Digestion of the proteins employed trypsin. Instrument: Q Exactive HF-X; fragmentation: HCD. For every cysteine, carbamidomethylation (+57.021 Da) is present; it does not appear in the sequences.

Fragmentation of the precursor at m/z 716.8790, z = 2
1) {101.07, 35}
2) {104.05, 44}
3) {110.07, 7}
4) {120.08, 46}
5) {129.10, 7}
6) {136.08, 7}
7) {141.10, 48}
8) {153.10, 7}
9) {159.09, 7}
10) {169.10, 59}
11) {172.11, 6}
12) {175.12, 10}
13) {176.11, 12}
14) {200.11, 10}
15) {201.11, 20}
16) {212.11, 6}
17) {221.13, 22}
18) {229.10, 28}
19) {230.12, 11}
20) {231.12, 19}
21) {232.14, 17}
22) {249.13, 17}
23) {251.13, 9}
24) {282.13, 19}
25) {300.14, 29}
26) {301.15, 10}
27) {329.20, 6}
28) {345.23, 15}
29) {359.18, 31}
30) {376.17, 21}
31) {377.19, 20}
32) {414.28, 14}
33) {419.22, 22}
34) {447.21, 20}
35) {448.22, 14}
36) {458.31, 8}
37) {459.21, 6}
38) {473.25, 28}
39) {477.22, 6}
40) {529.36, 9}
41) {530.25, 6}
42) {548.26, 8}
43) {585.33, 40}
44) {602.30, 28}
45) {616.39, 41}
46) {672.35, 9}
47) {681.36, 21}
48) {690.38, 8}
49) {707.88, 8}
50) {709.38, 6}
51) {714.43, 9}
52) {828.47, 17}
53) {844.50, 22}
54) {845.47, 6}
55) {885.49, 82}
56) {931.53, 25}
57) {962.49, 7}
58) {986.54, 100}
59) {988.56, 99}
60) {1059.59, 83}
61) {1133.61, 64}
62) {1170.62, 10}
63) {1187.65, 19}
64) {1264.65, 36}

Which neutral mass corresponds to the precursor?
Subtract 1.00728 from the m/z and multiply the result by 2: 1431.743 Da.

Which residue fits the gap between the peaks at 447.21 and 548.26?
The difference is 101.05, which corresponds to threonine (T), residue mass 101.05.

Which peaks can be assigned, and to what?
104.05 -> M immonium, 120.08 -> F immonium, 141.10 -> a2, 169.10 -> b2, 175.12 -> y1, 201.11 -> int. PM-CO, 221.13 -> int. FT-CO, 229.10 -> int. PM, 231.12 -> int. FT-H2O, 249.13 -> int. FT, 282.13 -> b3-H2O, 300.14 -> b3, 329.20 -> y3, 376.17 -> int. PMF, 419.22 -> a4, 447.21 -> b4, 473.25 -> y5, 477.22 -> int. PMFT, 530.25 -> b5-H2O, 548.26 -> b5, 602.30 -> y6, 672.35 -> y13-H2O++, 681.36 -> y13++, 707.88 -> parent-H2O++, 828.47 -> y8, 885.49 -> y9, 986.54 -> y10, 1133.61 -> y11, 1264.65 -> y12

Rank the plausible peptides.
APMFTGIIEGSGPR, 99%